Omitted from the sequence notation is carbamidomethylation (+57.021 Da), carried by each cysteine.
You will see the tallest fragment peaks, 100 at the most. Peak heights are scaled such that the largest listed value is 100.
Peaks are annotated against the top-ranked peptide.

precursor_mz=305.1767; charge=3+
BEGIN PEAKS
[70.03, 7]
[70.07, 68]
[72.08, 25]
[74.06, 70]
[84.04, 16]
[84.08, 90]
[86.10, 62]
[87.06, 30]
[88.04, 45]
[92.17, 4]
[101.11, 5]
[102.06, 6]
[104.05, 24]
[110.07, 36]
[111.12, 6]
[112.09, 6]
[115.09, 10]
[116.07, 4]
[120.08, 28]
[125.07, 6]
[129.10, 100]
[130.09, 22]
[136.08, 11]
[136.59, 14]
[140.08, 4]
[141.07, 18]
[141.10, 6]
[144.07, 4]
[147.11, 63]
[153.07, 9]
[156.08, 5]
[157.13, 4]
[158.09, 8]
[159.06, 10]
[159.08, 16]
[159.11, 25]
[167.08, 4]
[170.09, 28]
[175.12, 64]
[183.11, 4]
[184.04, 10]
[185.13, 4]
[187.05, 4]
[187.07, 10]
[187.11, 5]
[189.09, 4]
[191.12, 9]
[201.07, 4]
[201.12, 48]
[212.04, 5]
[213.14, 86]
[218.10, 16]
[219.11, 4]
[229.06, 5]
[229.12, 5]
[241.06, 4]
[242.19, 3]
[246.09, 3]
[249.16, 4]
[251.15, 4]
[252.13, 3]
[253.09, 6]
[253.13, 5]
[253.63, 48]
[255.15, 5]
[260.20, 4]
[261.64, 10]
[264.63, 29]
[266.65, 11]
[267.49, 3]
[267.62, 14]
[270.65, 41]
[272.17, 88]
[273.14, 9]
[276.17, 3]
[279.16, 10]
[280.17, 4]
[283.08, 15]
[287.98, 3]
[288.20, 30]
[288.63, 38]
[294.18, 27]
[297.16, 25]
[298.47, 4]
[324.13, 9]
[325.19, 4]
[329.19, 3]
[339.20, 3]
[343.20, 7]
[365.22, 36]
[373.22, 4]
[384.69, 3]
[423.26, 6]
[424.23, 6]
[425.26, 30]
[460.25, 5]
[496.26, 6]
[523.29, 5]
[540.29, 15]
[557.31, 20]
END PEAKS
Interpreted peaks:
175.12 y1 +R
272.17 y2 +P
136.59 y2(2+)
373.22 y3 +T
460.25 y4 +S
557.31 y5 +P
279.16 y5(2+)
343.20 y6(2+) +K
229.12 b2 +DL
158.09 y1-NH3
255.15 y2-NH3
339.20 b3-H2O
523.29 b5-H2O
88.04 a1
201.12 a2
70.07 P immonium
74.06 T immonium
84.08 K-NH3 immonium
86.10 L/I immonium
101.11 K immonium
112.09 R-NH3 immonium
Peptide call: DLKPSTPR [almost certain, 99%]
Elemental formula: C39H68N12O13 | Monoisotopic mass: 912.5029 Da | Explained intensity: 35% | Backbone bonds with an ion: 6 of 7 | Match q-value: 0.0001 | From protein: Nucleophosmin (Npm1, Q61937) | Order taken from the database: D1-L2

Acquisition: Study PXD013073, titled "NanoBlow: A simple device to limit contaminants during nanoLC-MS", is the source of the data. The biological source of the sample is Mus musculus. Sample details: material: brain tryptic digest; dose: 100 ng peptide injected. Digestion was done with trypsin. Instrument: Q Exactive; fragmentation: HCD.